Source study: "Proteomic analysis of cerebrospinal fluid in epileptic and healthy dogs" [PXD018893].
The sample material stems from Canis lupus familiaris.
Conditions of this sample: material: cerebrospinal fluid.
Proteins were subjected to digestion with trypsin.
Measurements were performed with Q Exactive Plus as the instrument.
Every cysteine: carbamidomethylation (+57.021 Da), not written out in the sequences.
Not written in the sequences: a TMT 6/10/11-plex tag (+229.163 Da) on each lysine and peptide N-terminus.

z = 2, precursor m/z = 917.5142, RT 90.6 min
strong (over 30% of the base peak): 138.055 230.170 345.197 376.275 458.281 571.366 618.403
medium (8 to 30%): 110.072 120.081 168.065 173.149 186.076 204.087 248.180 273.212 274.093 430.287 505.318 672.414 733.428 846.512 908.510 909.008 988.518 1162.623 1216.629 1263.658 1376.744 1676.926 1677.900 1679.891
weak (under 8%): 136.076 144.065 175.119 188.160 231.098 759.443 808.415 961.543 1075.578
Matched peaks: [(376.275, "y1 +K"), (505.318, "y2 +E"), (618.403, "y3 +I"), (733.428, "y4 +D"), (846.512, "y5 +I"), (961.543, "y6 +D"), (1075.578, "y7 +N"), (1162.623, "y8 +S"), (1263.658, "y9 +T"), (1376.744, "y10 +L"), (345.197, "b1 +D"), (458.281, "b2 +I"), (571.366, "b3 +L"), (672.414, "b4 +T"), (759.443, "b5 +S"), (988.518, "b7 +ND"), (1216.629, "b9 +ID"), (430.287, "a2"), (908.510, "p-H2O^2+"), (909.008, "p-NH3^2+"), (230.170, "intact tag")]
Leading candidate: DILTSNDIDIEK 0.99
Calculated monoisotopic mass: 1833.0137 Da
Precursor mass error: +0.1 ppm
Share of listed intensity explained: 71%
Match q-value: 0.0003
Observed mass: 1833.014 Da
Order not shown by the fragments: none